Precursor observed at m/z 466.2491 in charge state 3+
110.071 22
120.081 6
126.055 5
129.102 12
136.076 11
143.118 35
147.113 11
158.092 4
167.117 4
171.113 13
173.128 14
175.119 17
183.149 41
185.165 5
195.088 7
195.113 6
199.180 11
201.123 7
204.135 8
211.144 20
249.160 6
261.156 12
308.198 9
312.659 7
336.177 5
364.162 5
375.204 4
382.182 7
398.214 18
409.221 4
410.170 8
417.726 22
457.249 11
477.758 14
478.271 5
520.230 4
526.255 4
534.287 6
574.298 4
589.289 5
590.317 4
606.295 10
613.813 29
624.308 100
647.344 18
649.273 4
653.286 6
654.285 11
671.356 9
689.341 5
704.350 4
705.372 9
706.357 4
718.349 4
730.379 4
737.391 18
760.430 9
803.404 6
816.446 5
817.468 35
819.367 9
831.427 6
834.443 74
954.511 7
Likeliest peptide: AVGGSAHGIGGTLGSR
Estimated confidence: very likely, 90%
Competing matches: nothing close
PTMs: none | Formula: C57H97N21O20 | Monoisotopic mass: 1395.7219 Da | Backbone bonds with an ion: 5 of 15 | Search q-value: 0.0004 | Observed mass: 1395.725 Da | Peptide ends: one end was not made by the enzyme
Labelled peaks:
110.071 22 immonium H
120.081 6 ?
126.055 5 ?
129.102 12 ?
136.076 11 ?
143.118 35 a2
147.113 11 ?
158.092 4 y1-NH3
167.117 4 ?
171.113 13 b2
173.128 14 ?
175.119 17 y1
183.149 41 ?
185.165 5 ?
195.088 7 ?
195.113 6 ?
199.180 11 ?
201.123 7 ?
204.135 8 ?
211.144 20 ?
249.160 6 ?
261.156 12 ?
308.198 9 ?
312.659 7 ?
336.177 5 ?
364.162 5 ?
375.204 4 ?
382.182 7 ?
398.214 18 ?
409.221 4 ?
410.170 8 ?
417.726 22 ?
457.249 11 ?
477.758 14 y10++
478.271 5 ?
520.230 4 ?
526.255 4 ?
534.287 6 ?
574.298 4 ?
589.289 5 ?
590.317 4 ?
606.295 10 ?
613.813 29 y14++
624.308 100 ?
647.344 18 y7
649.273 4 ?
653.286 6 ?
654.285 11 ?
671.356 9 ?
689.341 5 ?
704.350 4 ?
705.372 9 ?
706.357 4 ?
718.349 4 ?
730.379 4 ?
737.391 18 ?
760.430 9 y8
803.404 6 ?
816.446 5 ?
817.468 35 ?
819.367 9 ?
831.427 6 ?
834.443 74 ?
954.511 7 y10

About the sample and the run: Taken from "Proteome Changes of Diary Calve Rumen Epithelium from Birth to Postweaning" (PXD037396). The sample is from Bos taurus. Experimental condition: strain: Holstein; material: rumen epithelium. Peptides were produced with trypsin as the protease. The measurements used Q Exactive HF as the mass spectrometer and HCD for fragmentation.